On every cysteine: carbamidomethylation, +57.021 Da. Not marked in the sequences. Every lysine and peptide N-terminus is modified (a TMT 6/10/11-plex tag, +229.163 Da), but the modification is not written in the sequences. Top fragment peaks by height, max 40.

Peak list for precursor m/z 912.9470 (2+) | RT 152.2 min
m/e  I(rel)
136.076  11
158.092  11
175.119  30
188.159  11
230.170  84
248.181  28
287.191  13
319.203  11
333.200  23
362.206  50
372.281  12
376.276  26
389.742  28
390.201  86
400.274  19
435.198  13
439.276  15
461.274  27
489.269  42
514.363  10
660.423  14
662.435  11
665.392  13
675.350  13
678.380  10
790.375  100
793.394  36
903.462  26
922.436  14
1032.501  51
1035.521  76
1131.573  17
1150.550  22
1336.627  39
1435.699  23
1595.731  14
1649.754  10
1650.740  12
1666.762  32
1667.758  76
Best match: CVWDIEVQNNYR
Confidence: confident
Modified residues: only the fixed ones; Explained intensity: 67%; Backbone bonds with an ion: 8 of 11; Protein match: Scavenger receptor cysteine-rich domain-containing protein DMBT1 (DMBT1, Q9UGM3); Protein positions: 2034-2045; Order taken from the database: Q8-Y11
Peak annotations: 175.119 = y1, 793.394 = y6, 922.436 = y7, 1035.521 = y8, 1150.550 = y9, 1336.627 = y10, 1435.699 = y11, 390.201 = b1, 489.269 = b2, 675.350 = b3, 790.375 = b4, 903.462 = b5, 1032.501 = b6, 1131.573 = b7, 158.092 = y1-NH3, 435.198 = y3-NH3, 362.206 = a1, 461.274 = a2, 136.076 = immonium Y, 230.170 = tag ion

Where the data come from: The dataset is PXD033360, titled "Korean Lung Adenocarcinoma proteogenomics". Sample origin: Homo sapiens. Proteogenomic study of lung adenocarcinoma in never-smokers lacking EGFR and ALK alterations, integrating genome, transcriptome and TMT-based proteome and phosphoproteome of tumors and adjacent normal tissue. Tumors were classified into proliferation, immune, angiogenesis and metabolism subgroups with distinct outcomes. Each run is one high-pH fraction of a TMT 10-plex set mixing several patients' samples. The sample: material: lung tissue; clinical group: never-smoker lung adenocarcinoma without EGFR or ALK alteration; extract: tryptic peptides, high-pH reversed-phase fraction, global proteome; fraction: 15. Proteolysis was carried out with trypsin. Peptides were fragmented with HCD and the spectra were recorded on Q Exactive.